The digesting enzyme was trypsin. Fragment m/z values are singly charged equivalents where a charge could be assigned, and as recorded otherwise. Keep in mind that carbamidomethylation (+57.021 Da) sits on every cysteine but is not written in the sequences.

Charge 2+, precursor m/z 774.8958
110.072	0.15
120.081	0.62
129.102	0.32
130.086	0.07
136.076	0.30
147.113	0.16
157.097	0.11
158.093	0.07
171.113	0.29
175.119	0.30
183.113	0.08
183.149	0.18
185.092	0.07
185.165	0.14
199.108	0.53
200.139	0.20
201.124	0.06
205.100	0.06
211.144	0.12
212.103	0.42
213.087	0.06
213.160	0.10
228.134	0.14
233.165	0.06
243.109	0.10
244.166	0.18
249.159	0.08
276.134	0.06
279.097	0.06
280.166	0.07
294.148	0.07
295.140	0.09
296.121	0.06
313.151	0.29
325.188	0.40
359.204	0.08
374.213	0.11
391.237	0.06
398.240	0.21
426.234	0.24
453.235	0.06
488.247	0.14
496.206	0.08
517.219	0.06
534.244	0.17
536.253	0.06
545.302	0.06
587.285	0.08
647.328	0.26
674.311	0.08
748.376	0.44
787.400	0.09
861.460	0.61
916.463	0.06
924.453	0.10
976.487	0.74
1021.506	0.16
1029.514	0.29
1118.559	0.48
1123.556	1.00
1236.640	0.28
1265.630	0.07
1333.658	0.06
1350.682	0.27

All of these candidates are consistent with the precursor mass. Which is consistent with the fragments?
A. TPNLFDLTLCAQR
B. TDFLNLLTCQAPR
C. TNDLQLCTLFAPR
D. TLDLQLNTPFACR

Answer A: TPNLFDLTLCAQR.

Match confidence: 99%
Fragment matches:
- immonium F, 120.081
- y1-17, 158.093
- a2, 171.113
- y1, 175.119
- b2, 199.108
- NL-28 internal, 200.139
- PN internal, 212.103
- NL internal, 228.134
- b3-18, 295.140
- b3-17, 296.121
- b3, 313.151
- PNL internal, 325.188
- y3, 374.213
- a4, 398.240
- b4, 426.234
- y4-17, 517.219
- y4, 534.244
- PNLFD internal, 587.285
- y5, 647.328
- y6, 748.376
- y7, 861.460
- y8, 976.487
- y9, 1123.556
- y10, 1236.640
- y11-17, 1333.658
- y11, 1350.682